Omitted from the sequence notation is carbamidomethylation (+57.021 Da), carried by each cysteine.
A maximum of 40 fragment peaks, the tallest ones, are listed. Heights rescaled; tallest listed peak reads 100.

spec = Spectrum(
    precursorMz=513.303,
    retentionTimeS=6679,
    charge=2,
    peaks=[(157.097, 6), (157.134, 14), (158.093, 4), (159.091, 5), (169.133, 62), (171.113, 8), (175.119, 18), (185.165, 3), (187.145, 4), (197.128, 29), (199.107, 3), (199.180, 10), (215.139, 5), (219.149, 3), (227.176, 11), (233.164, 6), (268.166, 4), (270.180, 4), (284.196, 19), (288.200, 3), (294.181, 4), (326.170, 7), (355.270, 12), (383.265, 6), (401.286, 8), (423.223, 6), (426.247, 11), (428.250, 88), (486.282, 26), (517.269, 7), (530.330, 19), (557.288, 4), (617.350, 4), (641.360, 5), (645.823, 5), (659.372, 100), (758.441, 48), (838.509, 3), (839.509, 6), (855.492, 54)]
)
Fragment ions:
m/z 175.119: y1
m/z 288.200: y2
m/z 401.286: y3
m/z 530.330: y4
m/z 659.372: y5
m/z 758.441: y6
m/z 855.492: y7
m/z 428.250: y7++
m/z 171.113: b2
m/z 268.166: b3
m/z 158.093: y1-NH3
m/z 641.360: y5-H2O
m/z 169.133: int PV-CO
m/z 197.128: int PV
m/z 199.180: int IL-CO
m/z 227.176: int IL
m/z 326.170: int PVE
Candidate sequences:
  GLPVEEILR (prob. 0.99)
Modified residues: none
Theoretical neutral mass: 1024.5917 Da
Explained intensity: 74%
Bond coverage: 7 of 8
Protein: Small ribosomal subunit protein uS5 (rpsE, O67563)
Residues: 175-183
Species: Aquifex aeolicus
Measured neutral mass: 1024.591 Da
Residues whose order the peaks leave open: G1-L2

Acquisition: organism=Aquifex aeolicus. Experimental condition: strain: VF5; material: cells; medium: SME mineral medium with thiosulfate under H2/CO2; time: late exponential phase; extract: total protein extract (5% SDS), S-Trap digestion. Digestion was done with trypsin. MS/MS on Q Exactive, fragmentation by HCD.